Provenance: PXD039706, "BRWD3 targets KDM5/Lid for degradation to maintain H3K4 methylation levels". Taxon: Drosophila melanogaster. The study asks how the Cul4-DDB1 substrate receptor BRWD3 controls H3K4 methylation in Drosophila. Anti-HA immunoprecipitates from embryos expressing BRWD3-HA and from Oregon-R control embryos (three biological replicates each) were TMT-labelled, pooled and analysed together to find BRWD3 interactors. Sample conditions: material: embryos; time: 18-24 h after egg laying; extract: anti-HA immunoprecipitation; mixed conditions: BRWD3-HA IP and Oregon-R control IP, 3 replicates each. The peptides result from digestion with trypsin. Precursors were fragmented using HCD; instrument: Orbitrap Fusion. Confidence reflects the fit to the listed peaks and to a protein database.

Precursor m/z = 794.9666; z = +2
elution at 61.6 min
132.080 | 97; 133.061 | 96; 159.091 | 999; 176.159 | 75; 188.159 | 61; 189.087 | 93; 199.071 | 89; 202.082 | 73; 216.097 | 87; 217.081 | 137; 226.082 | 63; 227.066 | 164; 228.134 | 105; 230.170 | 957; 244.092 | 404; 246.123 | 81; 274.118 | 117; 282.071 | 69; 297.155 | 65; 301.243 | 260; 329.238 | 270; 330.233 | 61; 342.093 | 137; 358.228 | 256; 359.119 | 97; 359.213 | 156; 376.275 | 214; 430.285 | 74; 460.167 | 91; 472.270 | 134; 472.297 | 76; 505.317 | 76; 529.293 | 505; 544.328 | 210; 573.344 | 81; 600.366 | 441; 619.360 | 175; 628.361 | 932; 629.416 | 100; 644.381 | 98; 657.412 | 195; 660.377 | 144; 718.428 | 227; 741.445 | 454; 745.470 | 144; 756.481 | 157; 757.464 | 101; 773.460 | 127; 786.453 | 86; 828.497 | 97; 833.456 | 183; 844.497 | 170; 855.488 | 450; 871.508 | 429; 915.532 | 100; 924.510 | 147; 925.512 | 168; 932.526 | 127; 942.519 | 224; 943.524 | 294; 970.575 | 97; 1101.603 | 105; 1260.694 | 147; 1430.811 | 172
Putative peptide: [+229.1629]-VTNLVDVNEK[+229.1629]
ID confidence: 99%
Theoretical neutral mass: 1587.9238 Da; Error: -3.2 ppm; Bonds covered: 9 of 9; Protein match: Eukaryotic translation initiation factor 3 subunit C (eIF3c, A1ZAX1); Taxon: Drosophila melanogaster; Neutral mass: 1587.919 Da
What each peak is: 230.17 = whole tag | 301.24 = a1 | 329.24 = b1 | 376.28 = y1 | 430.29 = b2 | 505.32 = y2 | 544.33 = b3 | 619.36 = y3 | 629.42 = a4 | 657.41 = b4 | 718.43 = y4 | 756.48 = b5 | 786.45 = p-NH3++ | 833.46 = y5 | 871.51 = b6 | 932.53 = y6 | 970.58 = b7 | 1260.69 = y9